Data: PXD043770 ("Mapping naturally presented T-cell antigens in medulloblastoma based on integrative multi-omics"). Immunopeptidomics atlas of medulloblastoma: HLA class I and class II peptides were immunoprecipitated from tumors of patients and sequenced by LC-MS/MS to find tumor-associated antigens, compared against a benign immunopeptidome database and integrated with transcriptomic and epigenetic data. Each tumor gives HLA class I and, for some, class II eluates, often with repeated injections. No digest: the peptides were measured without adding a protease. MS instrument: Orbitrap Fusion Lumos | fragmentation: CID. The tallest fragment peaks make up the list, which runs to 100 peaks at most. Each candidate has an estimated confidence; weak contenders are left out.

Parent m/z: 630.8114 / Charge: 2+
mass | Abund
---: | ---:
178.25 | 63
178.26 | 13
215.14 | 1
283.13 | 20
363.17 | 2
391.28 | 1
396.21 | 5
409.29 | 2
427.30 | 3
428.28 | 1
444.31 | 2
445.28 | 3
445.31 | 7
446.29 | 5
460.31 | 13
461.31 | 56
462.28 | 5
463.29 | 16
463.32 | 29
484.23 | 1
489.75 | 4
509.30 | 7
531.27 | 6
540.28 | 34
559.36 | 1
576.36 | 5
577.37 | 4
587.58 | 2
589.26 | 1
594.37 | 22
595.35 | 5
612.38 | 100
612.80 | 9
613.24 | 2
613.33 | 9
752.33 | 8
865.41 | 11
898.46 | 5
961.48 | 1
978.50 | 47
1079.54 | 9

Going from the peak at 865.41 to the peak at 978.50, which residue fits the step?
Measured gap 113.09 versus residue mass 113.08: a match to leucine or isoleucine (L/I).

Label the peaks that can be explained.
y2 at 283.13 | b3 at 363.17 | y3 at 396.21 | y4 at 509.30 | b5 at 589.26 | b6 at 752.33 | b7 at 865.41 | y7 at 898.46 | b8 at 978.50 | b9 at 1079.54

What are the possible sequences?
QAYPEYLITY 99%

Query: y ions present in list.
y2, y3, y4 and y7.

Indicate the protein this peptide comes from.
Poly [ADP-ribose] polymerase tankyrase-1 (TNKS, O95271), residues 1299 to 1308; the same sequence is also encoded elsewhere (other genes: 1).